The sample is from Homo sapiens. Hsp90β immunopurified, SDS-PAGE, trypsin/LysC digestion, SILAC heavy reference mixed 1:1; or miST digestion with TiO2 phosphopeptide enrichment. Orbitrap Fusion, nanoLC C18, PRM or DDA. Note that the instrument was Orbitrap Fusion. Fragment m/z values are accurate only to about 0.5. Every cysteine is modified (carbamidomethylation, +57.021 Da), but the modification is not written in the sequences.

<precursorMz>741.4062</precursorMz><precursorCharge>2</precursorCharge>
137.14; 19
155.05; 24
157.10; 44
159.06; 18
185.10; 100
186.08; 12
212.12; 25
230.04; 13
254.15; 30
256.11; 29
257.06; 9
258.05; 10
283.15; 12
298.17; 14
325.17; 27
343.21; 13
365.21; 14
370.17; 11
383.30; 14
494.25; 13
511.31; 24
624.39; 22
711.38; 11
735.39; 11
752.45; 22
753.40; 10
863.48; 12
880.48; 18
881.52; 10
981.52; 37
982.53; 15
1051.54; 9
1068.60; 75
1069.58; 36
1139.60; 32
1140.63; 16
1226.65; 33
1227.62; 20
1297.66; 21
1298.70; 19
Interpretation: LAASASTQQLQEVK(+8.01) [99%]
Mods: a heavy SILAC label on K14
Chemical formula: C56[13C]6H108N16[15N]2O23
Source protein: Kinesin-like protein KIF20A (KIF20A, O95235)
Protein positions: 680-693
Organism: Homo sapiens
Labelled peaks:
155.05 → y1
254.15 → y2
383.30 → y3
511.31 → y4
624.39 → y5
752.45 → y6
880.48 → y7
981.52 → y8
1068.60 → y9
1139.60 → y10
1226.65 → y11
1297.66 → y12
185.10 → b2
256.11 → b3
343.21 → b4
137.14 → y1-H2O
365.21 → y3-H2O
494.25 → y4-NH3
735.39 → y6-NH3
863.48 → y7-NH3
1051.54 → y9-NH3
325.17 → b4-H2O
157.10 → a2
753.40 → y6 M+1
881.52 → y7 M+1
982.53 → y8 M+1
1069.58 → y9 M+1
1140.63 → y10 M+1
1227.62 → y11 M+1
1298.70 → y12 M+1